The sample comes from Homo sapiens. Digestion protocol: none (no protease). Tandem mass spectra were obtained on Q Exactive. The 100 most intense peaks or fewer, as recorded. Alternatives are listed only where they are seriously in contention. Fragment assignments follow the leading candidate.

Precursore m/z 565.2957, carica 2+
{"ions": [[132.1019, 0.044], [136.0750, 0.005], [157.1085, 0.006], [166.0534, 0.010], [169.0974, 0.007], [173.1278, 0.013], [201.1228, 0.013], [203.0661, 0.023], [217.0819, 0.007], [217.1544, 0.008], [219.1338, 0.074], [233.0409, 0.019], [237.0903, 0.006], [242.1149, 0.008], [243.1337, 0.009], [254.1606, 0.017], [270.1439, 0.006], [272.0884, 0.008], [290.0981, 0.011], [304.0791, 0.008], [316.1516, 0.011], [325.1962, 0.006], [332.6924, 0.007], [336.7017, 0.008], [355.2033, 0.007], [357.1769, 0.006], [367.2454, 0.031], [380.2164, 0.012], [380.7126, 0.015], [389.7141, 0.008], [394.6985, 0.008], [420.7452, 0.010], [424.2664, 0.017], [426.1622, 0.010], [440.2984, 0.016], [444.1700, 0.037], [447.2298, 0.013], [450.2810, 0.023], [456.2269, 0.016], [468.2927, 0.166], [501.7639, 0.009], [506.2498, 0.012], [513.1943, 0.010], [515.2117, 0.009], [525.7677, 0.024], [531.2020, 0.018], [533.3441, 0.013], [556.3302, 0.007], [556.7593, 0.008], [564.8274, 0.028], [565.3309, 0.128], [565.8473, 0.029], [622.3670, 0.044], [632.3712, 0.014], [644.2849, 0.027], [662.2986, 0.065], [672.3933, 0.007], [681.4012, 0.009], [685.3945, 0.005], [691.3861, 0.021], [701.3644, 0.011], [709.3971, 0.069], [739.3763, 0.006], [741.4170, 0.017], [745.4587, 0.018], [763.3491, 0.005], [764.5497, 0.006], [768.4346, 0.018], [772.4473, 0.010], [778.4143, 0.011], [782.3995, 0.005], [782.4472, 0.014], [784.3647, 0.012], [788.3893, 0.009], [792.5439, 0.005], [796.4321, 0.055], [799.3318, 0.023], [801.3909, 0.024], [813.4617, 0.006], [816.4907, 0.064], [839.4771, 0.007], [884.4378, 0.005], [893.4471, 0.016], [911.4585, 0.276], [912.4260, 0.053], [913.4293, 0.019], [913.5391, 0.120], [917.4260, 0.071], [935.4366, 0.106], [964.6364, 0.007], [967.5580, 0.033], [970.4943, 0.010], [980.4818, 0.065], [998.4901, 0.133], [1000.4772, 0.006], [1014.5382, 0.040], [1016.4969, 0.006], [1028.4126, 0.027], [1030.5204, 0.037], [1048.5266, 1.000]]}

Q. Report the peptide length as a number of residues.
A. 11 residues in total.

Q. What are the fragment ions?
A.
- 132.1019: y1 +L
- 219.1338: y2 +S
- 662.2986: y7
- 763.3491: y8 +T
- 254.1606: b2 +RP
- 367.2454: b3 +L
- 468.2927: b4 +T
- 622.3670: b6 +PG
- 709.3971: b7 +S
- 355.2033: b7++
- 796.4321: b8 +S
- 911.4585: b9 +D
- 998.4901: b10 +S
- 201.1228: y2-H2O
- 316.1516: y3-H2O
- 644.2849: y7-H2O
- 450.2810: b4-H2O
- 691.3861: b7-H2O
- 778.4143: b8-H2O
- 389.7141: b8-H2O++
- 893.4471: b9-H2O
- 447.2298: b9-H2O++
- 980.4818: b10-H2O
- 440.2984: a4
- 681.4012: a7
- 768.4346: a8
- 970.4943: a10
- 242.1149: internal PGS
- 272.0884: internal SSD-H2O
- 290.0981: internal SSD
- 444.1700: internal PGSSD
- 531.2020: internal PGSSDS

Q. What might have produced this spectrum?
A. RPLTPGSSDSL
Confidence: high

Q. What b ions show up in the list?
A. b2, b3, b4, b6, b7, b8, b9 and b10.

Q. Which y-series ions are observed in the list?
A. y1, y2, y7 and y8.

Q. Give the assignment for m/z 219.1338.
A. What appears at m/z 219.1338 is y2, namely the last 2 residues (SL), charge 1+.